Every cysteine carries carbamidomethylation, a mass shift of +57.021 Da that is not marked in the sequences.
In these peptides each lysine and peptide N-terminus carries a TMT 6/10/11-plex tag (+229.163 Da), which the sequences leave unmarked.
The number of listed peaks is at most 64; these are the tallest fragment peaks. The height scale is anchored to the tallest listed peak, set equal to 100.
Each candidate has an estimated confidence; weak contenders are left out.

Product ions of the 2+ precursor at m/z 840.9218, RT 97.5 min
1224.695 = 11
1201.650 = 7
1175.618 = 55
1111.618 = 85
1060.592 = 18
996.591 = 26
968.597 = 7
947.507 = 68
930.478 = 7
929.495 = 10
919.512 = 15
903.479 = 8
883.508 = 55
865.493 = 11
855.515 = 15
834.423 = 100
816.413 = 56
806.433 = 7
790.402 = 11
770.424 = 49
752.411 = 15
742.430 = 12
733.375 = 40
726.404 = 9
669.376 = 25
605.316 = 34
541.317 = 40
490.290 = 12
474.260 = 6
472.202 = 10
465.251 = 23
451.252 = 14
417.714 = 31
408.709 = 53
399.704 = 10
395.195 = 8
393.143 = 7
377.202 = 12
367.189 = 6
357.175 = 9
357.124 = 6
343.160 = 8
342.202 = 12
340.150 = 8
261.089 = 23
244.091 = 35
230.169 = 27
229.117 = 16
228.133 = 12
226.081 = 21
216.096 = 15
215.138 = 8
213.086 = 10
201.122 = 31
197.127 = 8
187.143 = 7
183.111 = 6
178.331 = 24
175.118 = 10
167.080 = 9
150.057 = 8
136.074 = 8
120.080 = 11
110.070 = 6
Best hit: M(+15.99)LDQTLLDLNEM
Certainty: 99%
Other possibilities: none
Mods: oxidation on M1
Molecular formula: C68[13C]4H122N15[15N]O25S2
Monoisotopic mass: 1679.8313 Da
Matched intensity: 62%
Cleavages seen: 10 of 11
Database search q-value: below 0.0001
From protein: Isoform 2 of Tropomyosin alpha-3 chain (TPM3, P06753-2)
Location: 237-248
Observed mass: 1679.829 Da
Assignments: 150.06 -> y1, 230.17 -> whole tag, 261.09 -> y2-H2O, 342.20 -> int LLD, 343.16 -> int DLN, 357.18 -> int LDQ, 377.20 -> b1, 393.14 -> y3, 472.20 -> int DLNE, 490.29 -> b2, 541.32 -> b3-CH4SO, 605.32 -> b3, 669.38 -> b4-CH4SO, 733.38 -> b4, 770.42 -> b5-CH4SO, 806.43 -> a5, 816.41 -> b5-H2O, 834.42 -> b5, 883.51 -> b6-CH4SO, 919.51 -> a6, 929.50 -> b6-H2O, 930.48 -> b6-NH3, 947.51 -> b6, 996.59 -> b7-CH4SO, 1060.59 -> b7, 1111.62 -> b8-CH4SO, 1175.62 -> b8

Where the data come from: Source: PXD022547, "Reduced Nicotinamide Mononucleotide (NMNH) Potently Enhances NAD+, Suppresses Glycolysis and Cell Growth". The analysed material came from Homo sapiens. Sample details: material: cultured cells. The sample was digested using trypsin. Recorded with HCD fragmentation (instrument: Orbitrap Fusion Lumos).